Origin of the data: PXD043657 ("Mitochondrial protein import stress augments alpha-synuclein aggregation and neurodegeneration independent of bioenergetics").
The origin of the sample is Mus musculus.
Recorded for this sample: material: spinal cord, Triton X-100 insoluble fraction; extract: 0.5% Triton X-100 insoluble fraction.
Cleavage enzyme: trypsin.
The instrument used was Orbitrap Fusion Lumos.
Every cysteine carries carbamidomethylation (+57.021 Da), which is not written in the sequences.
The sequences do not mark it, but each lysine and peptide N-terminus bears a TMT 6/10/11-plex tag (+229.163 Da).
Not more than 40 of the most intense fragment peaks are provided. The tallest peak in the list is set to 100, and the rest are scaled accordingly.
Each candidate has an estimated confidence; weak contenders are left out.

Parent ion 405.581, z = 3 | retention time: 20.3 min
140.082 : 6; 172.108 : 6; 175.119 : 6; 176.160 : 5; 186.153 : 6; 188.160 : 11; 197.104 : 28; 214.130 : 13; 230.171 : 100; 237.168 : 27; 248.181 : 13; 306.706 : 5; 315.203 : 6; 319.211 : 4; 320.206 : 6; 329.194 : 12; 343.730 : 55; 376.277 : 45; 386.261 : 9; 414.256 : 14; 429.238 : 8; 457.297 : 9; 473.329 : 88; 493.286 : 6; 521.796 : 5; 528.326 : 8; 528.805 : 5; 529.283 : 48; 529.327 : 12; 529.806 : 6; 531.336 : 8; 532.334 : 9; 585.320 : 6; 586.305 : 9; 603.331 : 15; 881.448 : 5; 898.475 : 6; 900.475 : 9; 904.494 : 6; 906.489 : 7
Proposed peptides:
#1 PSDGRPK	0.98
From protein: NADH dehydrogenase [ubiquinone] flavoprotein 1, mitochondrial (Ndufv1, Q91YT0)
Observed mass: 1213.721 Da
Ions assigned:
  214.13 internal GR
  230.17 intact tag
  237.17 y2++
  306.71 y3-NH3++
  343.73 y4++
  376.28 y1
  386.26 a2
  414.26 b2
  473.33 y2
  529.28 b3
  586.31 b4